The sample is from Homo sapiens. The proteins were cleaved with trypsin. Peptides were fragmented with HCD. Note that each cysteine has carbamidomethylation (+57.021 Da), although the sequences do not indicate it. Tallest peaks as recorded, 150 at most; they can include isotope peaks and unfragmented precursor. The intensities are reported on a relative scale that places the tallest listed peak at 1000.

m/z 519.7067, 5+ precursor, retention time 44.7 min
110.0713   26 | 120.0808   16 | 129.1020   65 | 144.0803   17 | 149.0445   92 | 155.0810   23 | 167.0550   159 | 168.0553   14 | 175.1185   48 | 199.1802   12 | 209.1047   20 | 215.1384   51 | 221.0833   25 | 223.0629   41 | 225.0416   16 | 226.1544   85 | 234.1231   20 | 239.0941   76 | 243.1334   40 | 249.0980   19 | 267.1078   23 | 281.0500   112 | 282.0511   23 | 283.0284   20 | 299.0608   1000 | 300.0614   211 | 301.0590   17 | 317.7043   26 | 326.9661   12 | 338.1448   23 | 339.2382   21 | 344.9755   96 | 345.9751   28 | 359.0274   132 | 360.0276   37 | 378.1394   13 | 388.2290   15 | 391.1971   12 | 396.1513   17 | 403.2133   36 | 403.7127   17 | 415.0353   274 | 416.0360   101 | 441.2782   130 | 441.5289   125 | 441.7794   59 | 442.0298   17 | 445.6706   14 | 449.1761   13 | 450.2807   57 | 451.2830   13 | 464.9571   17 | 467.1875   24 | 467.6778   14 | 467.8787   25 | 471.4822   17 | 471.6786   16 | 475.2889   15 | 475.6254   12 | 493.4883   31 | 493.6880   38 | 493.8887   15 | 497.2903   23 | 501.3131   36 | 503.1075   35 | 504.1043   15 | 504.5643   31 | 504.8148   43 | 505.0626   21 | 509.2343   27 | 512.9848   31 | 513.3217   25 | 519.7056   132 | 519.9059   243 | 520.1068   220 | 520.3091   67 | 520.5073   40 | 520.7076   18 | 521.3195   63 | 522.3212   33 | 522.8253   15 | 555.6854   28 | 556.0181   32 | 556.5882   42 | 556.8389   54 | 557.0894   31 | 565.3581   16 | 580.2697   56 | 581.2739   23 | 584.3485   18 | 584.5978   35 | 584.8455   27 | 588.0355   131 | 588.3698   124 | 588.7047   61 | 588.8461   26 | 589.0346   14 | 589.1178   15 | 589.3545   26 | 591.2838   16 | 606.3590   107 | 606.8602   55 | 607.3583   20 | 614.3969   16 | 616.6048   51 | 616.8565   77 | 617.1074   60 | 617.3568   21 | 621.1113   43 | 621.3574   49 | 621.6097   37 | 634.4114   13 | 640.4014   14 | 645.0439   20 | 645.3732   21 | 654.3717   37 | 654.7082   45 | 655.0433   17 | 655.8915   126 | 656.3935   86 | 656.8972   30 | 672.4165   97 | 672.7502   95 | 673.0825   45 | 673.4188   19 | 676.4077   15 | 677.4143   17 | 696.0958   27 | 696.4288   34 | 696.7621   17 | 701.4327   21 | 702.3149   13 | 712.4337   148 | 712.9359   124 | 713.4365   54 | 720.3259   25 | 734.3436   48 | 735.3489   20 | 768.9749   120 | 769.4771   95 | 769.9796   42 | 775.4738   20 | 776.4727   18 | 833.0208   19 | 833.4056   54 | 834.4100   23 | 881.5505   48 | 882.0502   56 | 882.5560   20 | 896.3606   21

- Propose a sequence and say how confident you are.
  1) IEEHAPGVPKILVGNRLHLAFKR - 99%

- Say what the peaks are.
  - immonium H, 110.0713
- immonium F, 120.0808
- y1+, 175.1185
- a2+, 215.1384
- b2+, 243.1334
- y5++, 317.7043
- internal EHA, 338.1448
- internal PKI, 339.2382
- internal EEH-H2O, 378.1394
- internal EEH, 396.1513
- y3+, 450.2807
- y3+ M+1, 451.2830
- internal EEHA, 467.1875
- y12+++, 475.2889
- y12+++ M+1, 475.6254
- b4+, 509.2343
- y13+++, 512.9848
- y13+++ M+1, 513.3217
- precursor^5, 519.7056
- precursor^5 M+1, 519.9059
- precursor^5 M+2, 520.1068
- precursor^5 M+3, 520.3091
- y4+, 521.3195
- y4+ M+1, 522.3212
- y14+++, 555.6854
- y14+++ M+1, 556.0181
- b5+, 580.2697
- b5+ M+1, 581.2739
- y15+++, 588.0355
- y15+++ M+1, 588.3698
- y15+++ M+2, 588.7047
- y15+++ M+3, 589.0346
- y10++, 606.3590
- y10++ M+1, 606.8602
- y10++ M+2, 607.3583
- b18+++, 654.3717
- b18+++ M+1, 654.7082
- b18+++ M+2, 655.0433
- y11++, 655.8915
- y11++ M+1, 656.3935
- y11++ M+2, 656.8972
- y18+++, 672.4165
- y18+++ M+1, 672.7502
- y18+++ M+2, 673.0825
- y18+++ M+3, 673.4188
- y19+++, 696.0958
- y19+++ M+1, 696.4288
- y19+++ M+2, 696.7621
- y12++, 712.4337
- y12++ M+1, 712.9359
- y12++ M+2, 713.4365
- b7+, 734.3436
- b7+ M+1, 735.3489
- y13++, 768.9749
- y13++ M+1, 769.4771
- y13++ M+2, 769.9796
- y14++, 833.0208
- b8+, 833.4056
- b8+ M+1, 834.4100
- y15++, 881.5505
- y15++ M+1, 882.0502
- y15++ M+2, 882.5560